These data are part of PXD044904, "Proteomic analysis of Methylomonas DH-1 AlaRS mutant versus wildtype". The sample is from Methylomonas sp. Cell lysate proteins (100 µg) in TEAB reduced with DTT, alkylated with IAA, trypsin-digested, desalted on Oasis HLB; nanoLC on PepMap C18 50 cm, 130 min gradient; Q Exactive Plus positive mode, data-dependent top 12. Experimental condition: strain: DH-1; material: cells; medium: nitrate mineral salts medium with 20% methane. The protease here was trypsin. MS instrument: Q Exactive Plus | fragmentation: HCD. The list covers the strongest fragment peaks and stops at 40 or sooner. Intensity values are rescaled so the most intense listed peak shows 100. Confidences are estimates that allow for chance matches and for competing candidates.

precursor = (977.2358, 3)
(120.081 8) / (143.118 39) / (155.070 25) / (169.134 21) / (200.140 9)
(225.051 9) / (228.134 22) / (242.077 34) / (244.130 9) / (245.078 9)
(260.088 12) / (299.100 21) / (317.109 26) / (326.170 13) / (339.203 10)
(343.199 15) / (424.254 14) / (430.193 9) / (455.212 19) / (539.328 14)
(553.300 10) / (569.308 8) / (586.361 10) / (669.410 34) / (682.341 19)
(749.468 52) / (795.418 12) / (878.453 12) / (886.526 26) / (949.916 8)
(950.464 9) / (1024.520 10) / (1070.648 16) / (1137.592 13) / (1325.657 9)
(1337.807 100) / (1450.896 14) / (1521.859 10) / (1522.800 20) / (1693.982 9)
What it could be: {"[Carbamidomethyl]-IGPVEEITQLVTAALPGIAIHPLPVAPR": "uncertain, 40%", "another sequence or form": "uncertain, 60%"}
Measured neutral mass: 2928.686 Da
Peaks accounted for: 539.328 y(5); 749.468 y(7); 886.526 y(8); 1070.648 y(10); 1337.807 y(13); 669.410 y(13)(2+); 1450.896 y(14); 1693.982 y(17); 228.134 b(2); 424.254 b(4); 553.300 b(5); 682.341 b(6); 795.418 b(7); 1024.520 b(9); 878.453 b(8)-H2O; 143.118 a(1); 200.140 a(2); 244.130 internal TAA; 326.170 internal PVE; 339.203 internal ALPG; 343.199 internal ITQ; 455.212 internal PVEE